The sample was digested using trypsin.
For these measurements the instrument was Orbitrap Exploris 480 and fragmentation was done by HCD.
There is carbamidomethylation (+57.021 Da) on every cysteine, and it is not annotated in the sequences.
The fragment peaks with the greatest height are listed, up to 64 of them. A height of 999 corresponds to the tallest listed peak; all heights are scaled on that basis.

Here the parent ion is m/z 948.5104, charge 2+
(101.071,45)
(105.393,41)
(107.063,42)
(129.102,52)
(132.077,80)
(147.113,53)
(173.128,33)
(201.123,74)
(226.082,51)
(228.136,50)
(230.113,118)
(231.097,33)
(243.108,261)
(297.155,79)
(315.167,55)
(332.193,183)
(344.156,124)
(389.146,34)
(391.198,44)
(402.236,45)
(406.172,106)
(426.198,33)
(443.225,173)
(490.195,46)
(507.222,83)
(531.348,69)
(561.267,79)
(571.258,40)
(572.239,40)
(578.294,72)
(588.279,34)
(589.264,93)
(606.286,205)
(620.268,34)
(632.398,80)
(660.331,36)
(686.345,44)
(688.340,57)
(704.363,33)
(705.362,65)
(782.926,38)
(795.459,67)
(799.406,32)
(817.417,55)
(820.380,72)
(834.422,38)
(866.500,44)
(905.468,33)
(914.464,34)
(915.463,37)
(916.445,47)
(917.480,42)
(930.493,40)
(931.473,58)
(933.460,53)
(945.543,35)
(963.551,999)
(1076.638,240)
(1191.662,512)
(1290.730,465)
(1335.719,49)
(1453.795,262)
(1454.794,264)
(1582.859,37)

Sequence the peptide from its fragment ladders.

Neutral precursor mass: 1895.006 Da, from m/z 948.5104 at charge 2+.

y series, read from the C-terminus, beginning at water plus a proton (19.018):
y1 147.113: +128.095 = K
y ion 531.348: +384.235 = a stretch of undetermined residues
y ion 632.398: +101.050 = T
y ion 795.459: +163.061 = Y
y ion 866.500: +71.041 = A
y ion 963.551: +97.051 = P
y ion 1076.638: +113.087 = L/I
y ion 1191.662: +115.024 = D
y ion 1290.730: +99.068 = V
y ion 1453.795: +163.065 = Y
The last y ion falls 442.22 short of MH+, which corresponds to a stretch of undetermined residues

Starting from a proton (1.007), the b series reads from the N-terminus:
b2 201.123: +200.116 = a mass that would fit L/I + S, or T + V
b3 315.167: +114.044 = N
b4 443.225: +128.058 = Q
b5 606.286: +163.061 = Y
b6 705.362: +99.076 = V
b7 820.380: +115.018 = D
b8 933.460: +113.080 = L/I

Partial sequence: (200.116 Da)NQYVDLPAYT(384.235 Da)K. Leu and Ile weigh the same, so both are written L.

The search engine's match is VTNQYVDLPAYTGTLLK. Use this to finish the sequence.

The gap of 200.116 is VT, calculated 200.116.
The gap of 384.235 is GTLL, calculated 384.237.
The peptide's calculated mass is 1895.004 Da.

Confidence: 0.99
Ions assigned:
147.113 y1
531.348 y5
632.398 y6
795.459 y7
866.500 y8
963.551 y9
1076.638 y10
1191.662 y11
1290.730 y12
1453.795 y13
201.123 b2
315.167 b3
443.225 b4
606.286 b5
705.362 b6
820.380 b7
933.460 b8
129.102 y1-H2O
945.543 y9-H2O
297.155 b3-H2O
426.198 b4-NH3
588.279 b5-H2O
589.264 b5-NH3
915.463 b8-H2O
916.445 b8-NH3
173.128 a2
578.294 a5
905.468 a8
243.108 int. NQ
344.156 int. TNQ
391.198 int. QYV
406.172 int. NQY
507.222 int. TNQY
101.071 immonium Q
1454.794 y13 M+1